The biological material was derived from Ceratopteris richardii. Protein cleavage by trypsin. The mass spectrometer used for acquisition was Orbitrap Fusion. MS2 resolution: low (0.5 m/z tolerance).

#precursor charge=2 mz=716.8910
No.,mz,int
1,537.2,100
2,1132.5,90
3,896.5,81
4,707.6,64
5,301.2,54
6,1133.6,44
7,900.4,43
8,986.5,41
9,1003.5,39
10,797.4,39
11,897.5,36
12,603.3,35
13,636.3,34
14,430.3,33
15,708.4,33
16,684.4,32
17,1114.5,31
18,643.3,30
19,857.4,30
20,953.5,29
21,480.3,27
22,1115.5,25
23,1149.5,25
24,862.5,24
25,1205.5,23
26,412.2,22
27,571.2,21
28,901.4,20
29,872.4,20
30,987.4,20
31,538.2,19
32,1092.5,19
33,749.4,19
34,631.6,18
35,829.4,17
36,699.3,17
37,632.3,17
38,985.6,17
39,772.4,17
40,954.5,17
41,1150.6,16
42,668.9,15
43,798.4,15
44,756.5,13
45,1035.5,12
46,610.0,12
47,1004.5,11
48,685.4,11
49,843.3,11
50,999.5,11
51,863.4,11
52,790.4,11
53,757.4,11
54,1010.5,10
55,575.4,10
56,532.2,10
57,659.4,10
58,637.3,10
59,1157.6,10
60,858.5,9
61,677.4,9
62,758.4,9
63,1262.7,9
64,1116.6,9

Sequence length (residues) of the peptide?
A total of 13 residues.

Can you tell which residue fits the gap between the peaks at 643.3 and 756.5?
Gap: 113.2 | Match: leucine or isoleucine (L/I) | Residue mass: 113.1

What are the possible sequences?
GILYETINVEPGK
Probability correct: 0.99

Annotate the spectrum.
1132.5 (b10), 707.6 (precursor-H2O++), 301.2 (y3), 1133.6 (b10 M+1), 986.5 (y9), 1003.5 (b9), 430.3 (y4), 1114.5 (b10-H2O), 643.3 (y6), 857.4 (y8), 1149.5 (y10), 412.2 (y4-H2O), 987.4 (y9 M+1), 985.6 (b9-H2O), 772.4 (b7-H2O), 1150.6 (y10 M+1), 756.5 (y7), 1004.5 (b9 M+1), 790.4 (b7), 575.4 (y10++), 858.5 (y8 M+1), 677.4 (b6), 1262.7 (y11)

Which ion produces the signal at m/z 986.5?
The signal at m/z 986.5 is annotated y9: the last 9 residues (ETINVEPGK), charge 1+.